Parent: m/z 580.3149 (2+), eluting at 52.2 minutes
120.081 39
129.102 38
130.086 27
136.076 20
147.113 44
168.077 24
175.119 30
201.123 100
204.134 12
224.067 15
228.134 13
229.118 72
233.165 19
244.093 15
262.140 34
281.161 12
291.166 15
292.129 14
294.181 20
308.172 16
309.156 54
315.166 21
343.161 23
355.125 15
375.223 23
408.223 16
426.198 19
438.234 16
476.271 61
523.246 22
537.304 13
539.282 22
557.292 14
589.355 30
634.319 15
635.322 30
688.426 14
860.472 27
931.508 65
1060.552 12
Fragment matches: 147.113 (y1+), 262.140 (y2+), 375.223 (y3+), 476.271 (y4+), 589.355 (y5+), 688.426 (y6+), 860.472 (y8+), 931.508 (y9+), 1060.552 (y10+), 229.118 (b2+), 129.102 (y1-H2O+), 130.086 (y1-NH3+), 201.123 (a2+), 244.093 (AGD internal), 343.161 (AGDV internal)
Assignment: VQ[+0.9840]AGDVITIDK, probability 0.99
Chemical formula: C50H86N12O19
Error: +1.7 ppm
Share of listed intensity explained: 54%
Taxon: Homo sapiens
Neutral mass: 1158.615 Da

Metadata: Sample from Homo sapiens. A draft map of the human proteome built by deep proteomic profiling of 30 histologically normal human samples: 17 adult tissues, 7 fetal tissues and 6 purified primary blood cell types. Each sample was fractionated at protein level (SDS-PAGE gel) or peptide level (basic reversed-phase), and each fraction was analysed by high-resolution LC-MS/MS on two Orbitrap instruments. Experimental condition: clinical group: histologically normal; time: fetal; material: brain; extract: basic reversed-phase peptide fractionation; method: basic reversed-phase fractionation, LTQ Orbitrap Elite; fraction: 16. Protein cleavage by trypsin. Fragmented by HCD.